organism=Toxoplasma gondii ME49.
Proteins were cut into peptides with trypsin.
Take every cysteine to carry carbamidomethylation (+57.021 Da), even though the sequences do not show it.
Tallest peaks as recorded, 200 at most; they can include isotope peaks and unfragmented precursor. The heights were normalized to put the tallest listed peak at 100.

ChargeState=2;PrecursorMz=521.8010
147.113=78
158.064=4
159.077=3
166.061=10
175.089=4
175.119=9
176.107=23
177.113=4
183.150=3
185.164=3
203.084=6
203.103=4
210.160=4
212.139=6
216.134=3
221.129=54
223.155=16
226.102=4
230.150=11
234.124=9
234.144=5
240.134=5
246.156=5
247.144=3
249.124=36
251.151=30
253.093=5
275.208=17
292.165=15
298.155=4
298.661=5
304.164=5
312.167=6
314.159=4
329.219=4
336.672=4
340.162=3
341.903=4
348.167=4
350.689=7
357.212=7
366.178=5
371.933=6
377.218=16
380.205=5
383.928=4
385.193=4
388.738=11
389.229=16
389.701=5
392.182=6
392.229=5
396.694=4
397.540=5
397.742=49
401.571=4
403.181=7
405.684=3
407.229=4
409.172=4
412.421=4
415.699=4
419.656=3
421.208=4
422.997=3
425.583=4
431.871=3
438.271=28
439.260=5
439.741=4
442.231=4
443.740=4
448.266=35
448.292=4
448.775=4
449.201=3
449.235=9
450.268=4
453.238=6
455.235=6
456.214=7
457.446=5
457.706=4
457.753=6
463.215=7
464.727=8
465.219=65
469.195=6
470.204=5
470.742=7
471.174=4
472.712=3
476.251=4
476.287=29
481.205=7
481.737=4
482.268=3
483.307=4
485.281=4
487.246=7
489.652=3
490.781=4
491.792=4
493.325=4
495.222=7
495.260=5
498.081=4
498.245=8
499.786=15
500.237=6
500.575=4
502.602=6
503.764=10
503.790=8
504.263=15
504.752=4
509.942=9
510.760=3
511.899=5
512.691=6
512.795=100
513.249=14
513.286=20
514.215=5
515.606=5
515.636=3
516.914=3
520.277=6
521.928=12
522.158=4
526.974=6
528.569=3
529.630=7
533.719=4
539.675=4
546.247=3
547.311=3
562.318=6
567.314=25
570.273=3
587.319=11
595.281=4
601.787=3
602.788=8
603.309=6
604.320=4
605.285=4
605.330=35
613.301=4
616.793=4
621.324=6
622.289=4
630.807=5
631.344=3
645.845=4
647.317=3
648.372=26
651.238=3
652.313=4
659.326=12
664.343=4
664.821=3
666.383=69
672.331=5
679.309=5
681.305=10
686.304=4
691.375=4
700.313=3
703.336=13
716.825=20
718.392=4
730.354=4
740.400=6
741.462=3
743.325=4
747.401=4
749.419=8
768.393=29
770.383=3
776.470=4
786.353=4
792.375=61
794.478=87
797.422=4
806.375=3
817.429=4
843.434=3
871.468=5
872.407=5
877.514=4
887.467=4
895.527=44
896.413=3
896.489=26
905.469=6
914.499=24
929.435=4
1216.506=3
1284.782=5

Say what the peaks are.
147.113  y1
212.139  int. TK-H2O
221.129  a2
230.150  int. TK
249.124  b2
275.208  y2
292.165  int. YK
329.219  int. TKV
357.212  int. KVE
377.218  b3
388.738  y6-H2O++
389.229  y6-NH3++
392.182  int. VEY
397.742  y6++
421.208  int. EYK
438.271  y3
439.260  y7-H2O++
439.741  b7-H2O++
448.266  y7++
448.292  a4
476.287  b4
512.795  precursor-H2O++
513.286  precursor-NH3++
520.277  int. KVEY
567.314  y4
587.319  b5-H2O
605.330  b5
648.372  y5-H2O
666.383  y5
740.400  a6
768.393  b6
776.470  y6-H2O
794.478  y6
877.514  y7-H2O
895.527  y7
896.489  b7

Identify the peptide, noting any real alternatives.
FTKVEYKK
Match confidence: firm, 99%

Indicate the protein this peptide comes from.
Ribosomal protein RPL10 (RPL10, A0A125YSQ4), residues 176 to 183.

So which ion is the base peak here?
The ion at m/z 512.795 is precursor-H2O++, corresponding to the whole peptide after loss of water.

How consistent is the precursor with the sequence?
Compared with the calculated m/z (521.8002), the error amounts to +1.5 ppm.